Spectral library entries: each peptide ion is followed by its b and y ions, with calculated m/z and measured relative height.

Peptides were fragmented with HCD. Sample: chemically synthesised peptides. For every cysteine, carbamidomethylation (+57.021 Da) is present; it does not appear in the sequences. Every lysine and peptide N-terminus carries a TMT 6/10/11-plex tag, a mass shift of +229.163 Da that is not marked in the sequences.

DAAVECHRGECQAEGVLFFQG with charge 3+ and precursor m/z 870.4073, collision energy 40
• m/z=204.098; rel=250; label=y2
• m/z=345.197; rel=900; label=b1
• m/z=351.166; rel=80; label=y3
• m/z=416.234; rel=370; label=b2
• m/z=487.271; rel=580; label=b3
• m/z=506.740; rel=40; label=b7++
• m/z=584.790; rel=180; label=b8++
• m/z=586.340; rel=370; label=b4
• m/z=613.301; rel=50; label=b9++
• m/z=677.822; rel=290; label=b10++
• m/z=715.382; rel=330; label=b5
• m/z=757.838; rel=230; label=b11++
• m/z=799.375; rel=50; label=y14++
• m/z=821.867; rel=500; label=b12++
• m/z=857.385; rel=300; label=b13++
• m/z=875.413; rel=90; label=b6
• m/z=921.907; rel=460; label=b14++
• m/z=950.417; rel=1000; label=b15++
• m/z=999.952; rel=200; label=b16++
• m/z=1012.472; rel=60; label=b7
• m/z=1056.494; rel=50; label=b17++

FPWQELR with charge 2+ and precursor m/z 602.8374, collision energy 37
• m/z=175.119; rel=570; label=y1
• m/z=288.203; rel=310; label=y2
• m/z=377.239; rel=660; label=b1
• m/z=414.722; rel=50; label=y6++
• m/z=417.246; rel=50; label=y3
• m/z=474.291; rel=50; label=b2
• m/z=545.304; rel=60; label=y4
• m/z=660.371; rel=280; label=b3
• m/z=731.383; rel=90; label=y5
• m/z=788.429; rel=180; label=b4
• m/z=828.436; rel=1000; label=y6
• m/z=917.472; rel=370; label=b5

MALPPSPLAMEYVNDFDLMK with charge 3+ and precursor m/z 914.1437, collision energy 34
• m/z=361.211; rel=30; label=b1
• m/z=376.276; rel=380; label=y1
• m/z=432.248; rel=150; label=b2
• m/z=507.316; rel=320; label=y2
• m/z=545.332; rel=1000; label=b3
• m/z=620.400; rel=220; label=y3
• m/z=642.385; rel=40; label=b4
• m/z=735.427; rel=210; label=y4
• m/z=826.469; rel=410; label=b6
• m/z=882.496; rel=190; label=y5
• m/z=997.523; rel=120; label=y6
• m/z=1036.606; rel=80; label=b8
• m/z=1107.643; rel=120; label=b9
• m/z=1111.566; rel=310; label=y7
• m/z=1210.634; rel=130; label=y8
• m/z=1238.684; rel=40; label=b10
• m/z=1367.726; rel=60; label=b11
• m/z=1373.697; rel=90; label=y9
• m/z=1502.740; rel=50; label=y10
• m/z=1530.790; rel=20; label=b12

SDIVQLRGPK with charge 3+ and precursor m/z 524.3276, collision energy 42
• m/z=237.168; rel=80; label=y2++
• m/z=265.679; rel=40; label=y3++
• m/z=317.202; rel=120; label=b1
• m/z=376.276; rel=830; label=y1
• m/z=400.271; rel=360; label=y5++
• m/z=432.229; rel=1000; label=b2
• m/z=464.301; rel=70; label=y6++
• m/z=473.328; rel=430; label=y2
• m/z=513.835; rel=90; label=y7++
• m/z=521.316; rel=170; label=b7++
• m/z=530.350; rel=700; label=y3
• m/z=545.313; rel=900; label=b3
• m/z=570.377; rel=470; label=y8++
• m/z=627.890; rel=130; label=y9++
• m/z=644.382; rel=520; label=b4
• m/z=772.440; rel=330; label=b5
• m/z=885.524; rel=80; label=b6
• m/z=927.594; rel=30; label=y6
• m/z=1026.662; rel=40; label=y7